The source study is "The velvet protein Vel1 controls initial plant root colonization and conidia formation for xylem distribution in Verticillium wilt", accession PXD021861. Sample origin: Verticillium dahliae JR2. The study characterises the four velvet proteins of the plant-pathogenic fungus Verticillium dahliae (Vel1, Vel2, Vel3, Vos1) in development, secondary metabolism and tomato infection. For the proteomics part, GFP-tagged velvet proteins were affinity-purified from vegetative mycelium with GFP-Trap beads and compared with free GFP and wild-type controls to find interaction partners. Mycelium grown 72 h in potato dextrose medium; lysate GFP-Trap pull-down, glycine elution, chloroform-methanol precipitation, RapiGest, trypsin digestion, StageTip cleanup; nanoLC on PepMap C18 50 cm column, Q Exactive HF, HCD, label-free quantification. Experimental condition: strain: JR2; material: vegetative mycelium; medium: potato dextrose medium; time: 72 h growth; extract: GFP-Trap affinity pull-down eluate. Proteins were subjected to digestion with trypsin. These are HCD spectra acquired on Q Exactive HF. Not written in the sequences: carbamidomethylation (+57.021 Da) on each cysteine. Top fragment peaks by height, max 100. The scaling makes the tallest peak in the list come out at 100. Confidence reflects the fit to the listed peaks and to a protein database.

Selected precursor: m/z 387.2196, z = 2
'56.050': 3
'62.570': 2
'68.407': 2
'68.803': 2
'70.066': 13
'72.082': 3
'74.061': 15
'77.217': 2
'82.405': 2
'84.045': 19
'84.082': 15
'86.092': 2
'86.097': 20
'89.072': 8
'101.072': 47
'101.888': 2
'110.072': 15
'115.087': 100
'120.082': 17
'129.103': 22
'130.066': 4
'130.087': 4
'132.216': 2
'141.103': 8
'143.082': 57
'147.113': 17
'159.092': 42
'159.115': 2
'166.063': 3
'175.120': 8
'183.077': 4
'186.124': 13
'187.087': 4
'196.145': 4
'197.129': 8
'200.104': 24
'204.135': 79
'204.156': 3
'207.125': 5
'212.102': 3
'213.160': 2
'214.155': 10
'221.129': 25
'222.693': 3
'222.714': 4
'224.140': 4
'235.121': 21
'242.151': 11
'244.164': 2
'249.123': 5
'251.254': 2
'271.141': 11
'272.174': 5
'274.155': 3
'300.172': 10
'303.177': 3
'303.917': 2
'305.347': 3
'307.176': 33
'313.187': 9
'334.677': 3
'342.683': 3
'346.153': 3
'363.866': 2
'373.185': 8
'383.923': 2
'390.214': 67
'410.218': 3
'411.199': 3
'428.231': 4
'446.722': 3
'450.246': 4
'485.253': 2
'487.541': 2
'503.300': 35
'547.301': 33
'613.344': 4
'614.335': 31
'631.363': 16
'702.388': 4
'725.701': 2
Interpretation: AAQLWGK - confident, 99%
Formula: C36H56N10O9; Precursor error: +1.9 ppm; Intensity explained: 67%; Bond coverage: 5 of 6; Neutral mass: 772.425 Da
Peaks accounted for: y1 = 147.113 | y2 = 204.135 | y3 = 390.214 | y4 = 503.300 | y5 = 631.363 | b2 = 143.082 | b3 = 271.141 | y1-H2O = 129.103 | y1-NH3 = 130.087 | y2-H2O = 186.124 | y3-NH3 = 373.185 | y5-NH3 = 614.335 | a2 = 115.087 | int(AQ) = 200.104 | int(QL-CO) = 214.155 | int(QL) = 242.151 | int(LW-CO) = 272.174 | int(LW) = 300.172 | int(AQL) = 313.187 | int(QLW) = 428.231 | int(QLWG) = 485.253 | Q-NH3 immonium = 84.045 | K-NH3 immonium = 84.082 | L/I immonium = 86.097 | Q immonium = 101.072 | W immonium = 159.092